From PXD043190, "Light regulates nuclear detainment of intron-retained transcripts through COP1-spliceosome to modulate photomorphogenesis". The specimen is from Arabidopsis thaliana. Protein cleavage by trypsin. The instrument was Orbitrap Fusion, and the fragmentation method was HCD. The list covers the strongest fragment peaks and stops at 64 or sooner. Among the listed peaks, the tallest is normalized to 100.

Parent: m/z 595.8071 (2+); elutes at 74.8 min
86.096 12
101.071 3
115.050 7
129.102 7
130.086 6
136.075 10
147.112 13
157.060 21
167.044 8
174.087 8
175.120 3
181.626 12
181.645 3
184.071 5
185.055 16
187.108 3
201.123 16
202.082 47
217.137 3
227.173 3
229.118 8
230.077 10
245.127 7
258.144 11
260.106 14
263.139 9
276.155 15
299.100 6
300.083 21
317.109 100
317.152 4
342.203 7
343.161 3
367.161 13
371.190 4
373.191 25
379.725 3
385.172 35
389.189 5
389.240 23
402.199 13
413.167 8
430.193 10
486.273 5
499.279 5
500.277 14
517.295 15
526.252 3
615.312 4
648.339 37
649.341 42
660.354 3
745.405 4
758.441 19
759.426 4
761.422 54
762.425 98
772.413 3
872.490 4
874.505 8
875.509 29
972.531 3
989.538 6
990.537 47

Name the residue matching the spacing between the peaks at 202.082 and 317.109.
The separation is 115.027, consistent with aspartate (D) at residue mass 115.027.

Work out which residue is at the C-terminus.
It is lysine (K).

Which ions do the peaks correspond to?
86.096 immonium L/I
101.071 immonium Q
129.102 y1-H2O
130.086 y1-NH3
147.112 y1
174.087 a2
184.071 b2-H2O
185.055 b2-NH3
201.123 int(DI-CO)
202.082 b2
227.173 int(IL)
229.118 int(DI)
230.077 int(ND)
258.144 y2-H2O
260.106 int(MQ)
276.155 y2
299.100 b3-H2O
300.083 b3-NH3
317.109 b3
342.203 int(DIL)
343.161 int(NDI)
371.190 int(QLE)
373.191 int(LMQ)
389.240 y3
402.199 a4
413.167 b4-NH3
430.193 b4
486.273 int(ILMQ)
517.295 y4
526.252 b5-NH3
648.339 y5
761.422 y6
874.505 y7
989.538 y8

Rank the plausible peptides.
SNDILMQLEK, confident, 99%

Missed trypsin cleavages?
Missed sites: 0.